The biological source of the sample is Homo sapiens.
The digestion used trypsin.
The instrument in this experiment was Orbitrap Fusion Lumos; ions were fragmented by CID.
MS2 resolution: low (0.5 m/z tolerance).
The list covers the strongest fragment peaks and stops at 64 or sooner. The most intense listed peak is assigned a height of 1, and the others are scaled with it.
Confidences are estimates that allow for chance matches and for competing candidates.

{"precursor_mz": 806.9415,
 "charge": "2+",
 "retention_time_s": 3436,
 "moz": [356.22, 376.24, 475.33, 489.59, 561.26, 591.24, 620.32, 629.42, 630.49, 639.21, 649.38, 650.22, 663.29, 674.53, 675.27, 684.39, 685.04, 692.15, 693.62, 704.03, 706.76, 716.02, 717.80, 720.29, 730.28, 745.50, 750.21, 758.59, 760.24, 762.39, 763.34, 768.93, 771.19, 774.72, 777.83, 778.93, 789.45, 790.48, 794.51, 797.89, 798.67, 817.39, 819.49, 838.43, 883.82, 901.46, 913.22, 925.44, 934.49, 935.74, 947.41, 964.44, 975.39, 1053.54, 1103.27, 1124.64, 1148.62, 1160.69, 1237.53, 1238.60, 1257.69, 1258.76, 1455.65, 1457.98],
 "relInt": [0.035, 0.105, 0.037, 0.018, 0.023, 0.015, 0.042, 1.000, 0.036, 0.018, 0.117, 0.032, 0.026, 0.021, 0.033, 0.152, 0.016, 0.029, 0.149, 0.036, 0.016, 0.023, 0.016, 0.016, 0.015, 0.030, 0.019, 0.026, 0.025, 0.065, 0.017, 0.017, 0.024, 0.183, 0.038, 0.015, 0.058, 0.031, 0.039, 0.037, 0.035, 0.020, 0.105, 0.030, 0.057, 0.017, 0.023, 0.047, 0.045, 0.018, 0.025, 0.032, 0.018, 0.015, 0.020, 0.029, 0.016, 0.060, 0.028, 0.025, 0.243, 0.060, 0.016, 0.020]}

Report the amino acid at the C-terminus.
Lysine, K.

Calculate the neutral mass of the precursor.
1611.868 Da, where the mass equals 2 times (m/z − 1.00728).

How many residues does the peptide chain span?
Its length is 13 residues.

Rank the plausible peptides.
#1 LNQPPEDGISSVK[+229.1629] (prob. 99%)

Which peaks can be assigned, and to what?
- b3, 356.22
- y1, 376.24
- y2, 475.33
- y10^2+, 629.42
- y4, 649.38
- y4 iso1, 650.22
- y11-H2O^2+, 684.39
- y11^2+, 693.62
- y5-NH3, 745.50
- y5, 762.39
- y5 iso1, 763.34
- p-H2O^2+, 797.89
- y6, 819.49
- y7, 934.49
- b9-NH3, 947.41
- b9, 964.44
- y9, 1160.69
- b12, 1237.53
- b12 iso1, 1238.60
- y10, 1257.69
- y10 iso1, 1258.76

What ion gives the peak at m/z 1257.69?
m/z 1257.69 corresponds to y10, i.e. the last 10 residues (PPEDGISSVK), charge 1+.

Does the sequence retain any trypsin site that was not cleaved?
No missed sites.